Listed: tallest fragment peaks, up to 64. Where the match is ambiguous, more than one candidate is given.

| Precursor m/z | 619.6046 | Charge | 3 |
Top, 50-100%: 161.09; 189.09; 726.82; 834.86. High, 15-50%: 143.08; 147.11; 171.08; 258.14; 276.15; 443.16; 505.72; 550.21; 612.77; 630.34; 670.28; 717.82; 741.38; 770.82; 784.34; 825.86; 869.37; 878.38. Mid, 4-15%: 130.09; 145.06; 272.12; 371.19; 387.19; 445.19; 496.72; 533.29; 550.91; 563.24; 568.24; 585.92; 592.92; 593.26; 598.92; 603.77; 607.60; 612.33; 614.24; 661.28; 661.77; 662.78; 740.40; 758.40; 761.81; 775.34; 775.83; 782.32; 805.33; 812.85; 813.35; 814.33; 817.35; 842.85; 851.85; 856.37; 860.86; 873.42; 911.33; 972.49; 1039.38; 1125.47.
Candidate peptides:
1) TSTDLDVDVDQPKEEK plus a calcium ion in place of two protons (+37.947 Da), site not determined | high
Protein's organism: Homo sapiens
Neutral mass: 1855.792 Da
Explained peaks: {"147.11": "y1", "276.15": "y2", "533.29": "y4", "630.34": "y5", "758.40": "y6", "873.42": "y7", "972.49": "y8", "1125.47": "y9", "563.24": "y9²⁺", "612.77": "y10²⁺", "670.28": "y11²⁺", "726.82": "y12²⁺", "784.34": "y13²⁺", "834.86": "y14²⁺", "878.38": "y15²⁺", "585.92": "y15³⁺", "189.09": "b2", "130.09": "y1-NH3", "258.14": "y2-H2O", "387.19": "y3-H2O", "612.33": "y5-H2O", "741.38": "y6-NH3", "371.19": "y6-NH3²⁺", "603.77": "y10-H2O²⁺", "661.28": "y11-H2O²⁺", "661.77": "y11-NH3²⁺", "717.82": "y12-H2O²⁺", "775.34": "y13-H2O²⁺", "775.83": "y13-NH3²⁺", "825.86": "y14-H2O²⁺", "869.37": "y15-H2O²⁺", "171.08": "b2-H2O", "272.12": "b3-H2O", "782.32": "b14-H2O²⁺", "161.09": "a2", "445.19": "int. TDLD"}

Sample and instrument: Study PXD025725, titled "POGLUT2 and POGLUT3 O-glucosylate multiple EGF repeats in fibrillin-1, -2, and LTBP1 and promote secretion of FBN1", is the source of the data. Sample source (organism): Homo sapiens. The sample: strain: HEK293T; material: recombinant protein purified from conditioned medium; genotype: wild type; protein: LTBP1. Digestion of the proteins employed trypsin. Mass spectrometer: Q Exactive. Fragmentation method: HCD.